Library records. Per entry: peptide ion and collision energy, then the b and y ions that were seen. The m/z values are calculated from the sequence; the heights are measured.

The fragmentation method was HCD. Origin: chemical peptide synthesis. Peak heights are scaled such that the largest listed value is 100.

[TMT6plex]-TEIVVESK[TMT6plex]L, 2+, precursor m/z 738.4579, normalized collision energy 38
331.218 37 b1
460.260 100 b2
489.360 16 y2
573.345 62 b3
576.392 42 y3
672.413 60 b4
672.911 22 b8(2+)
705.434 32 y4
771.481 31 b5
804.503 32 y5
900.524 22 b6
903.571 26 y6
987.556 6 b7
1016.655 13 y7
1145.698 11 y8

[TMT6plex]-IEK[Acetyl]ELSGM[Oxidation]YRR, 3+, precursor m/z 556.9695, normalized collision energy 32
166.114 3 y2(2+)
175.119 44 y1
247.645 6 y3(2+)
321.705 21 b3(2+)
331.220 3 y2
343.254 16 b1
349.674 6 y5(2+)
386.226 19 b4(2+)
393.190 5 y6(2+)
442.768 6 b5(2+)
449.732 34 y7(2+)
472.297 27 b2
486.284 12 b6(2+)
494.283 5 y3
514.795 3 b7(2+)
599.306 14 y9(2+)
642.402 33 b3
663.827 5 y10(2+)
747.895 14 b10(2+)
771.445 100 b4
884.529 10 b5
971.561 4 b6

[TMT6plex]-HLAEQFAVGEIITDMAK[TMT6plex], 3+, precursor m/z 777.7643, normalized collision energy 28
367.229 2 b1
376.276 35 y1
404.729 19 b5(2+)
447.313 42 y2
454.260 2 y6(2+)
478.264 38 b6(2+)
480.313 2 b2
513.782 80 b7(2+)
551.350 2 b3
563.316 37 b8(2+)
578.353 28 y3
591.827 25 b9(2+)
656.348 100 b10(2+)
680.393 6 b4
693.380 36 y4
712.890 33 b11(2+)
769.432 9 b12(2+)
794.428 63 y5
808.451 8 b5
819.956 5 b13(2+)
877.470 15 b14(2+)
907.512 36 y6
942.990 1 b15(2+)
955.520 6 b6
978.509 1 b16(2+)
1020.596 7 y7
1026.557 13 b7
1125.625 11 b8
1149.639 3 y8
1182.647 2 b9
1206.660 10 y9
1305.729 2 y10
1311.689 9 b10
1424.774 2 b11

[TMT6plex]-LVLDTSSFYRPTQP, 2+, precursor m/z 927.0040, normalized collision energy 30
116.071 2 y1
244.129 3 y2
343.254 85 b1
442.230 16 y4
442.323 72 b2
555.407 35 b3
598.331 7 y5
670.434 100 b4
706.393 53 b10(2+)
761.394 9 y6
771.481 9 b5
805.443 8 b12(2+)
858.513 9 b6
869.472 78 b13(2+)
908.462 7 y7
945.545 10 b7
995.495 11 y8
1082.526 12 y9
1092.614 9 b8
1183.574 71 y10
1255.677 7 b9
1298.601 26 y11
1411.685 37 y12
1510.754 27 y13

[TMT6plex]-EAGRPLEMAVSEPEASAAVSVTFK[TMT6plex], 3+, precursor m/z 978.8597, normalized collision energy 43
359.213 27 b1
376.276 100 y1
430.250 12 b2
491.780 30 b7(2+)
523.344 77 y2
557.300 15 b8(2+)
592.818 58 b9(2+)
624.392 95 y3
642.353 46 b10(2+)
643.372 26 b4
685.869 40 b11(2+)
723.460 31 y4
750.390 68 b12(2+)
798.916 23 b13(2+)
810.492 83 y5
863.438 50 b14(2+)
898.956 29 b15(2+)
909.561 20 y6
942.472 19 b16(2+)
980.598 31 y7
982.552 10 b7
1113.592 12 b8
1138.667 11 y9
1184.630 14 b9
1499.773 30 b12

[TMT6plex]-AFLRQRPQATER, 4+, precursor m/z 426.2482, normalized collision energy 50
175.119 74 y1
301.207 100 b1
304.162 11 y2
351.182 1 y6(2+)
359.234 17 b4(2+)
405.209 13 y3
423.263 6 b5(2+)
448.276 56 b2
476.246 14 y4
549.840 5 b7(2+)
561.360 13 b3
604.305 8 y5
701.358 14 y6
717.461 2 b4
845.519 3 b5

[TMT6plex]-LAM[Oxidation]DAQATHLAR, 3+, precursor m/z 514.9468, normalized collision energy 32
175.119 14 y1
246.156 17 y2
248.653 28 y4(2+)
299.177 22 y5(2+)
334.696 19 y6(2+)
343.254 9 b1
359.240 31 y3
398.725 6 y7(2+)
414.291 35 b2
434.243 18 y8(2+)
491.757 2 y9(2+)
496.299 51 y4
561.327 17 b3
592.800 4 b9(2+)
597.347 74 y5
600.793 2 y11(2+)
649.342 1 b10(2+)
668.384 96 y6
676.354 100 b4
684.861 2 b11(2+)
747.391 42 b5
796.442 48 y7
867.480 5 y8
875.449 13 b6
946.487 5 b7
982.506 3 y9
1047.534 5 b8

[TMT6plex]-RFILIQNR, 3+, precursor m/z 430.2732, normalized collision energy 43
175.119 100 y1
193.639 45 b1(2+)
289.162 17 y2
323.716 36 b3(2+)
380.258 36 b4(2+)
386.271 13 b1
417.220 60 y3
436.800 15 b5(2+)
500.829 7 b6(2+)
530.305 71 y4
643.389 35 y5
646.424 20 b3
759.508 24 b4
872.592 4 b5
903.541 15 y7

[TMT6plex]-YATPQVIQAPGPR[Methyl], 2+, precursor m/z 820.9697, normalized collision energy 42
189.135 22 y1
286.187 7 y2
343.209 3 y3
393.234 100 b1
440.262 31 y4
464.271 87 b2
511.299 14 y5
565.318 77 b3
639.357 8 y6
752.441 9 y7
790.430 41 b5
851.510 6 y8
889.498 25 b6
979.568 5 y9
1002.582 10 b7
1076.621 32 y10
1130.641 6 b8
1177.669 7 y11
1248.706 12 y12

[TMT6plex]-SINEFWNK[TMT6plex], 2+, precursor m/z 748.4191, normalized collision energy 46
317.202 100 b1
376.276 26 y1
430.286 30 b2
490.319 26 y2
544.329 51 b3
673.372 58 b4
676.398 9 y3
820.440 10 b5
823.466 3 y4
952.509 2 y5

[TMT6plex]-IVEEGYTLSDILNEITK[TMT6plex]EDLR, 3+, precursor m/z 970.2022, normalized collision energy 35
175.119 11 y1
288.203 100 y2
343.254 27 b1
403.230 5 y3
442.323 14 b2
532.273 3 y4
552.335 5 y7(2+)
571.365 16 b3
673.878 3 y9(2+)
700.408 16 b4
730.420 5 y10(2+)
757.429 16 b5
786.962 22 y11(2+)
844.475 3 y12(2+)
887.991 5 y13(2+)
889.530 3 y5
920.493 22 b6
944.533 3 y14(2+)
990.578 11 y6
995.057 5 y15(2+)
1021.540 19 b7
1103.662 8 y7
1105.099 8 y17(2+)
1134.624 8 b8
1169.621 5 y18(2+)
1221.656 3 b9
1232.705 5 y8
1234.142 5 y19(2+)
1283.676 11 y20(2+)
1311.202 43 b19(2+)
1336.683 30 b10
1346.748 19 y9
1367.744 8 b20(2+)
1449.767 5 b11
1459.832 11 y10
1562.852 3 b12
1572.916 5 y11
1687.943 3 y12
1774.975 5 y13

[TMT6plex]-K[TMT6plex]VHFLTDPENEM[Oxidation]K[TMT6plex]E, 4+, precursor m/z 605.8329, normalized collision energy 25
148.060 5 y1
326.681 9 y3(2+)
391.202 8 y4(2+)
412.281 2 b3(2+)
433.932 23 b7(3+)
448.223 22 y5(2+)
466.283 6 b8(3+)
485.816 2 b4(2+)
505.318 52 y2
509.297 23 b9(3+)
542.358 5 b5(2+)
547.312 25 b10(3+)
561.271 11 y7(2+)
590.326 52 b11(3+)
639.338 8 b12(3+)
650.395 100 b7(2+)
652.354 26 y3
698.921 4 b8(2+)
758.424 2 b13(3+)
763.443 69 b9(2+)
781.396 10 y4
820.464 22 b10(2+)
884.985 7 b11(2+)
895.439 8 y5